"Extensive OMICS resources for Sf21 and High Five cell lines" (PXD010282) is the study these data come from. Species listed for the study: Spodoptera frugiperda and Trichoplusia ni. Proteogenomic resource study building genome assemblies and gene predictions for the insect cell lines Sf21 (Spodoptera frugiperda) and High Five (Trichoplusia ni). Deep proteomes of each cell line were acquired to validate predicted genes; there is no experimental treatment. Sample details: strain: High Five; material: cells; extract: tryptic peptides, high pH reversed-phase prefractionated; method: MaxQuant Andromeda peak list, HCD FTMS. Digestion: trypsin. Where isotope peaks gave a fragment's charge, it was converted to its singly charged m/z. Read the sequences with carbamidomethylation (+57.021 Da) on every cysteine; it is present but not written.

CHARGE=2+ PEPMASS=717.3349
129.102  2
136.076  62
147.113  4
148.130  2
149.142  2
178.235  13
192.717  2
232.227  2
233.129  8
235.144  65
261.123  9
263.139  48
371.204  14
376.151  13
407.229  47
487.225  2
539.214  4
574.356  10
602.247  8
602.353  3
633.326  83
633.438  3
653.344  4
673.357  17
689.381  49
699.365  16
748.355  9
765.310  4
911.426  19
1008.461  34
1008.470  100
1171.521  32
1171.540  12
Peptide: VYYPYDPEPYK
Assignment confidence: 0.99
Mods: none
Formula: C71H92N12O20
Theoretical neutral mass: 1432.6551 Da
Mass error: +0.1 ppm
Explained intensity: 70%
Cleavages seen: 7 of 10
Precursor neutral mass: 1432.655 Da
Order not shown by the fragments: V1-Y2, P7-E8, P9-Y10
Annotation:
y1 +K: 147.11
y3 +PY: 407.23
y5 +PE: 633.33
y6 +D: 748.36
y7 +Y: 911.43
y8 +P: 1008.47
y9 +Y: 1171.54
b2 +VY: 263.14
y1-H2O: 129.10
a2: 235.14
internal-YP-CO: 233.13
internal-YP: 261.12
internal-PYD: 376.15
internal-YPYD: 539.21
internal-PYDPE: 602.25
imm(Y): 136.08